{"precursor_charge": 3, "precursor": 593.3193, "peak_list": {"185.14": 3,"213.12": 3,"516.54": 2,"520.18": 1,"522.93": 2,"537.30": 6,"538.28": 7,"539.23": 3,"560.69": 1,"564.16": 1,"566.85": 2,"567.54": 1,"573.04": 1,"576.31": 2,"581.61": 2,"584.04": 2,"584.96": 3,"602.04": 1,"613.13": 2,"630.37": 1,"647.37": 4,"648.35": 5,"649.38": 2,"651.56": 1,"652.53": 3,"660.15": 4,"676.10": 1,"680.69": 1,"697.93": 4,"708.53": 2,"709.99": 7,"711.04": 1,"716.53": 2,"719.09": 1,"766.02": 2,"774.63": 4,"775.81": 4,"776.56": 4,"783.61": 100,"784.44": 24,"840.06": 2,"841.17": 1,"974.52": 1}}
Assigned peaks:
* 652.53 = y12++
* 709.99 = y13++
* 783.61 = y14++
* 840.06 = y15++
* 213.12 = b2
* 576.31 = b5
* 185.14 = a2
Peptide: VIFDTGSSNLWVPSKK
Estimated confidence: 90%
Molecular formula: C82H128N20O24
Calculated mass: 1776.9410 Da
Mass error: -2.8 ppm
Cleavages seen: 5 of 15
Measured neutral mass: 1776.936 Da
Residues the ladder does not order: G6-K16

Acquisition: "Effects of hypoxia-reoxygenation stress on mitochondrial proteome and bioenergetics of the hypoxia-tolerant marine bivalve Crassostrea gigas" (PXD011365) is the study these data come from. The sample is from Magallana gigas. Sample details: material: gill mitochondria; extract: phosphoprotein-enriched mitochondrial proteins. Cleaved with trypsin. MS2 resolution: low (0.5 m/z tolerance).